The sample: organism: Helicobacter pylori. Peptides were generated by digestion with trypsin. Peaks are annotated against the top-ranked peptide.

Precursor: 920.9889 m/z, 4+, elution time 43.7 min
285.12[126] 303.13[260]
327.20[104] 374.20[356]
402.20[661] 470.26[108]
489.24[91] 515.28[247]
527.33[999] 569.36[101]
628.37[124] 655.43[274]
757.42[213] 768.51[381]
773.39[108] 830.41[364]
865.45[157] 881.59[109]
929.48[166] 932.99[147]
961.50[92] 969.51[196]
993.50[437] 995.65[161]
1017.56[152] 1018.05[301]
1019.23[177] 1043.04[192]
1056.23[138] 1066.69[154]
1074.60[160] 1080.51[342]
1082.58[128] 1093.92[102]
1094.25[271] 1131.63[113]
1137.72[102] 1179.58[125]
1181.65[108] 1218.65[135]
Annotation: 285.12 = b3-H2O, 303.13 = b3, 327.20 = int(NVI), 374.20 = a4, 402.20 = b4, 515.28 = b5, 527.33 = y5, 569.36 = y11^2, 628.37 = b6, 655.43 = y6, 757.42 = y15^2, 768.51 = y7, 865.45 = y17^2, 881.59 = y8, 929.48 = y19^2, 969.51 = y29^3, 1043.04 = y22^2, 1056.23 = y31^3, 1093.92 = y32^3, 1094.25 = y32^3 isotope, 1137.72 = y11, 1218.65 = y25^2
First choice: STNVILFIDEIHTIVGAGASEGGM(ox)DAANILKPALAR (prob. 0.99)
PTMs: oxidation on M24 | Elemental formula: C161H266N44O52S | Monoisotopic mass: 3679.9243 Da | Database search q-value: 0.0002 | Protein match: Chaperone protein ClpB (clpB, A0A377IS57) | Protein positions: 267-302 | Protein's organism: Helicobacter pylori | Neutral mass: 3679.926 Da | Order not shown by the fragments: S1-N3, I8-I11, H12-I14, V15-A17, G18-A19, S20-E21, G22-D25, A26-N28, P32-R36